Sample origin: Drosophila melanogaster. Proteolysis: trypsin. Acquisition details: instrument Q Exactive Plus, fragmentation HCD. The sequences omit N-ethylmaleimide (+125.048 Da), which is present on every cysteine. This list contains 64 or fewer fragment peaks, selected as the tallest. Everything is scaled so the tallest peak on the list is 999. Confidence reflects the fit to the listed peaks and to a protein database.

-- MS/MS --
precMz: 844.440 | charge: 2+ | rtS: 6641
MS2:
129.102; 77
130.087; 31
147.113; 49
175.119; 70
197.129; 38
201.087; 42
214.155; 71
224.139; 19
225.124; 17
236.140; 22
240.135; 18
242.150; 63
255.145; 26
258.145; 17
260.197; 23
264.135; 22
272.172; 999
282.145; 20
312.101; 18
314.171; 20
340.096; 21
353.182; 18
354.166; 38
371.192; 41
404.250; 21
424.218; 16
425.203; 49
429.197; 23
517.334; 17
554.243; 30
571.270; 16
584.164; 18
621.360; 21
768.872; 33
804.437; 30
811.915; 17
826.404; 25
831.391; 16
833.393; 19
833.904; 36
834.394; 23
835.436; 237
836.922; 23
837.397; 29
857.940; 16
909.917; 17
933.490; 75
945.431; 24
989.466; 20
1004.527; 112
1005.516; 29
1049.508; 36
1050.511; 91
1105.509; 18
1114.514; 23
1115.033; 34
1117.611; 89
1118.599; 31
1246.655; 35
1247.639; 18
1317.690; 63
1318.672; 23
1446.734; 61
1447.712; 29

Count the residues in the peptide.
15 residues in total.

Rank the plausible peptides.
QLEAELAESAELKEK, 99%

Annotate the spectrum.
129.10 → y1-H2O
130.09 → y1-NH3
147.11 → y1
214.16 → a2
224.14 → b2-H2O
225.12 → b2-NH3
242.15 → b2
258.15 → y2-H2O
314.17 → internal LEA
353.18 → b3-H2O
354.17 → b3-NH3
371.19 → b3
404.25 → y3
424.22 → b4-H2O
425.20 → b4-NH3
517.33 → y4
554.24 → b5-NH3
571.27 → b5
835.44 → p-H2O++
933.49 → y8
1004.53 → y9
1117.61 → y10
1246.66 → y11
1317.69 → y12
1446.73 → y13

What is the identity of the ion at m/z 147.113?
The ion y1 gives the peak at m/z 147.113; it corresponds to the last residue (K), charge 1+.

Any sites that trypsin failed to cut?
1 missed, following K13.

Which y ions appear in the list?
y1, y3, y4, y8, y9, y10, y11, y12 and y13.